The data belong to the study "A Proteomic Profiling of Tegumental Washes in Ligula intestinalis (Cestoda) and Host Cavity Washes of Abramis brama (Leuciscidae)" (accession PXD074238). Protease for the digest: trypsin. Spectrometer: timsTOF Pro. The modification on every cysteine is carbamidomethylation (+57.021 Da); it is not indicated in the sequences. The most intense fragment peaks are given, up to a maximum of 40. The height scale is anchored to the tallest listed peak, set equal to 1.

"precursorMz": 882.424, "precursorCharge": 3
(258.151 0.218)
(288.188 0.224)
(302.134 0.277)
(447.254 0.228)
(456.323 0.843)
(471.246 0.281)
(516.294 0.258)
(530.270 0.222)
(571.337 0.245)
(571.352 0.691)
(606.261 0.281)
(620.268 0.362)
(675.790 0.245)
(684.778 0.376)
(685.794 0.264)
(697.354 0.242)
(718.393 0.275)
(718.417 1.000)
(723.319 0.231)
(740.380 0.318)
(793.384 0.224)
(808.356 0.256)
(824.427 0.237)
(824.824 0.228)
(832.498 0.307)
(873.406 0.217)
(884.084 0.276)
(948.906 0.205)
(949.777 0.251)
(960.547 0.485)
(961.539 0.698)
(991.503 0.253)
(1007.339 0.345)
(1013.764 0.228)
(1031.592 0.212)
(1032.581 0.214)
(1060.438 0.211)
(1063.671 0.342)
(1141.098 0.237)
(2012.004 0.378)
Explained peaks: y4 456.323, y5 571.352, y6 718.417, y8 960.547, y9 1031.592, y9 2+ 516.294, b3 258.151, y17-H2O 2012.004
First choice: TVGMVAGDEESYEVFAEIFDPVIK
Estimated probability: 60%
Other possibilities: none in contention